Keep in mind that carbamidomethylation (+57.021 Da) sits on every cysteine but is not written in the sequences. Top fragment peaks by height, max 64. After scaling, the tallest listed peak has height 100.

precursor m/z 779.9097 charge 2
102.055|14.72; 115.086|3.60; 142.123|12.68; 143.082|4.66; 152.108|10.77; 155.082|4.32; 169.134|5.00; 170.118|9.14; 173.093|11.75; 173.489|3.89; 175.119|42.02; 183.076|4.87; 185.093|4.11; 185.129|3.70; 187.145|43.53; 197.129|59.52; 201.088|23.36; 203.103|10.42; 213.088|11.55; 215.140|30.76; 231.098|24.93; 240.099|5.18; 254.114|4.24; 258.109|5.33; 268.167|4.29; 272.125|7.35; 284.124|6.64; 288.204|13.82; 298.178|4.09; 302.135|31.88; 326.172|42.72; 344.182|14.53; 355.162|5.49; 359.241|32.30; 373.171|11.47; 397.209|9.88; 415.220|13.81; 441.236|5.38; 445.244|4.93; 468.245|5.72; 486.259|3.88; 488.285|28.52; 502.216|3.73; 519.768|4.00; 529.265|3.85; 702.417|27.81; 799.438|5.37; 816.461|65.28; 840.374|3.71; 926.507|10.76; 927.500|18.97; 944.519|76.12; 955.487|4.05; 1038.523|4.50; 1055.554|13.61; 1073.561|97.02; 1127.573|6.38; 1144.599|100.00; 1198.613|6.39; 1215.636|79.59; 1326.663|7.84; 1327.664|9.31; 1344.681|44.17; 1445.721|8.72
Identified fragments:
ion	m/z
y1 +R	175.119
y2 +I	288.204
y3 +A	359.241
y4 +E	488.285
y5 +K(hib)	702.417
y6 +N	816.461
y7 +Q	944.519
y8 +E	1073.561
y9 +A	1144.599
y10 +A	1215.636
y11 +E	1344.681
y12 +T	1445.721
b2 +LT	215.140
b3 +E	344.182
b4 +A	415.220
b5 +A	486.259
y6-17	799.438
y7-18	926.507
y7-17	927.500
y8-18	1055.554
y9-17	1127.573
y10-17	1198.613
y11-18	1326.663
y11-17	1327.664
b2-18	197.129
b3-18	326.172
b4-18	397.209
b5-18	468.245
b8-17	840.374
a2	187.145
int(AA-28)	115.086
int(AA)	143.082
int(EA-28)	173.093
int(EA-18)	183.076
int(AI)	185.129
int(EA)	201.088
int(TE-28)	203.103
int(TE-18)	213.088
int(TE)	231.098
int(EQ-18)	240.099
int(EAA-18)	254.114
int(EQ)	258.109
int(EAA)	272.125
int(TEA-18)	284.124
int(TEA)	302.135
int(TEAA)	373.171
int(NK(hib)EA)	529.265
imm(E)	102.055
Ranking: {"LTEAAEQNK(hib)EAIR": 0.90}
Calculated monoisotopic mass: 1557.7998 Da
Mass error: +3.2 ppm
Cleavages seen: 12 of 12
Organism: Mus musculus
Observed mass: 1557.805 Da

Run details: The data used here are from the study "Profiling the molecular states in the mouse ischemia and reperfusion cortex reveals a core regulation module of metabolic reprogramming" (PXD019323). The specimen is from Mus musculus. Proteins were subjected to digestion with trypsin. Data were collected with HCD fragmentation on Q Exactive Plus.